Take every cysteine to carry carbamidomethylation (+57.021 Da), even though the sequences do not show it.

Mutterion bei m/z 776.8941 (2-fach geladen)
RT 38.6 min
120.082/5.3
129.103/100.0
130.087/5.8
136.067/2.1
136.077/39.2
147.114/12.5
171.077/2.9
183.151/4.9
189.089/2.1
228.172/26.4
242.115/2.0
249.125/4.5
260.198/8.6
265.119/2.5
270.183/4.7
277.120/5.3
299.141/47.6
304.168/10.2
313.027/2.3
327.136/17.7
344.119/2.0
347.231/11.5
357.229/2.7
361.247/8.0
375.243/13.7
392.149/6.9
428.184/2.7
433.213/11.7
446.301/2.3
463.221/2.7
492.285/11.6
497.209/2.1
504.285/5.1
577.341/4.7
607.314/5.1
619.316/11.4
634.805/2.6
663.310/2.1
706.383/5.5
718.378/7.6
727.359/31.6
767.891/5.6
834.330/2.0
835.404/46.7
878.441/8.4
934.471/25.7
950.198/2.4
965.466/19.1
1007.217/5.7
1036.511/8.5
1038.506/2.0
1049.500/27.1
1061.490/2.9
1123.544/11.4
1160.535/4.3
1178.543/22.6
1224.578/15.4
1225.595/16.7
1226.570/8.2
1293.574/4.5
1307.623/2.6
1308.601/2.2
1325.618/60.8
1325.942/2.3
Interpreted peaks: {"129.103": "y1-H2O+", "1325.618": "y12+", "835.404": "y8+", "727.359": "y13++", "1049.500": "y10+", "228.172": "b2+", "934.471": "y9+", "1178.543": "y11+", "375.243": "b3+", "147.114": "y1+", "492.285": "y4+", "619.316": "b5+", "260.198": "y2+", "361.247": "y3+", "718.378": "b6+", "392.149": "internal FED", "130.087": "y1-NH3+", "767.891": "precursor-H2O++", "120.082": "Imm-F", "277.120": "internal FE", "504.285": "b4+", "607.314": "y5+", "1293.574": "b12+", "249.125": "internal FE-CO", "1160.535": "y11-H2O+", "1061.490": "b10+", "357.229": "b3-H2O+", "1308.601": "y12-NH3+", "663.310": "y12++", "344.119": "internal GGND"}
Peptide candidates:
- VKFEDVGGNDMTLK	0.99
Monoisotopic mass: 1551.7603 Da
Intensity explained: 62%
Protein match: Nuclear valosin-containing protein-like (NVL, O15381)
Location: 262-275
Taxon: Homo sapiens
Observed mass: 1551.774 Da
Order not fixed by the main ion series: G7-N9

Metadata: The sample was prepared from Homo sapiens. Peptide fragmentation: HCD.